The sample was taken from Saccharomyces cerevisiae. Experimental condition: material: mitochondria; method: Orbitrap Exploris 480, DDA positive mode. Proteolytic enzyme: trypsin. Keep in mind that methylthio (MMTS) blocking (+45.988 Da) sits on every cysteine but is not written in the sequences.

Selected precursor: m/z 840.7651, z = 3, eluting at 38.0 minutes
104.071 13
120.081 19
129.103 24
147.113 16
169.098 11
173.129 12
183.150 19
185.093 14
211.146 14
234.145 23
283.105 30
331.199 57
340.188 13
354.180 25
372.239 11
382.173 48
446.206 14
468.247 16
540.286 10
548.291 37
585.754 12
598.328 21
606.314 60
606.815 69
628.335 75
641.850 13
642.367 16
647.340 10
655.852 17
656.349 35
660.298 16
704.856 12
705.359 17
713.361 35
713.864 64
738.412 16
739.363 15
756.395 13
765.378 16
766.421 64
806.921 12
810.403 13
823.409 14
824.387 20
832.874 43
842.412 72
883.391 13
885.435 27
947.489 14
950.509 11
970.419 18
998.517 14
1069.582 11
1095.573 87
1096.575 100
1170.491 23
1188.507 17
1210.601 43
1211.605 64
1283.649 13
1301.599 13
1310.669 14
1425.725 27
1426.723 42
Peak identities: immonium F (120.081), y1-H2O (129.103), y1 (147.113), int PA (169.098), int PL-CO (183.150), int PS (185.093), int PL (211.146), y2 (234.145), y3 (331.199), int PLE (340.188), b3 (372.239), int PSFN (446.206), int PLEQ (468.247), b10-H2O 2+ (540.286), y10 2+ (548.291), b5 (598.328), b11 2+ (606.314), b11 2+ iso1 (606.815), y6 (628.335), b12-NH3 2+ (647.340), b12 2+ (655.852), int PSFNVD (660.298), b13-NH3 2+ (704.856), b13-NH3 2+ iso1 (705.359), b13 2+ (713.361), y7-NH3 (739.363), y7 (756.395), b7 (766.421), y8 (885.435), b9 (950.509), y9 (998.517), y10 (1095.573), y10 iso1 (1096.575), y11 (1210.601), b11 (1211.605), b12 (1310.669), b13 (1425.725), b13 iso1 (1426.723)
Best candidate: SKRPEPAPSFNVDPLEQPAEPSK - 99%
Backbone bonds with an ion: 14 of 22
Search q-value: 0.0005
Taxon: Saccharomyces cerevisiae
Cleavage: one end was not made by the enzyme
Order not fixed by the main ion series: S1-R3, P4-E5, P6-A7, P8-S9, F10-N11, P18-E20